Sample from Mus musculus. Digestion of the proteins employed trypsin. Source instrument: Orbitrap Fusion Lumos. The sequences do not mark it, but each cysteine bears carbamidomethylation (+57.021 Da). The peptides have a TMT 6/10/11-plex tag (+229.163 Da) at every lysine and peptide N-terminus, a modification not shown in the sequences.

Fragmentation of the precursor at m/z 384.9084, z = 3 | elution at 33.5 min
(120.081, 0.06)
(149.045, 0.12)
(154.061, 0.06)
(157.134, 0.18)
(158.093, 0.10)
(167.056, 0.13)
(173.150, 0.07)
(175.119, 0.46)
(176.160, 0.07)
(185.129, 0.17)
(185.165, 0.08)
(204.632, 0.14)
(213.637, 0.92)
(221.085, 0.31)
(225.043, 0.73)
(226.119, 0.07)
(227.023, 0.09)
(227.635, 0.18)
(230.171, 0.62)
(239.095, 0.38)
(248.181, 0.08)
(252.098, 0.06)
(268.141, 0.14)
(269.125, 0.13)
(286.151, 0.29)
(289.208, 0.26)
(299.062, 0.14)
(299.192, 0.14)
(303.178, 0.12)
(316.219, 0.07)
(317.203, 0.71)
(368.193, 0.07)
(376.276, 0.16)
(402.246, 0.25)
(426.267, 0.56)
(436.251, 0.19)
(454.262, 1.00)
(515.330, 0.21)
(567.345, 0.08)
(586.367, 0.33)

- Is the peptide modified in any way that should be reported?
  No.

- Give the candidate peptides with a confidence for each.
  {"SHLAIVQR": 0.99}

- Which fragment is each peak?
  y1 175.119
y2 303.178
y3 402.246
y4 515.330
y5 586.367
b1 317.203
b2 454.262
b2++ 227.635
b3 567.345
y1-NH3 158.093
y2-NH3 286.151
b2-H2O 436.251
a1 289.208
a2 426.267
int(LA-CO) 157.134
int(LA) 185.129
tag ion 230.171

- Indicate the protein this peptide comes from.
  Metal transporter CNNM1 (Cnnm1, Q0GA42), residues 527 to 534 (shared; other genes: 1).

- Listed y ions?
  y1, y2, y3, y4 and y5.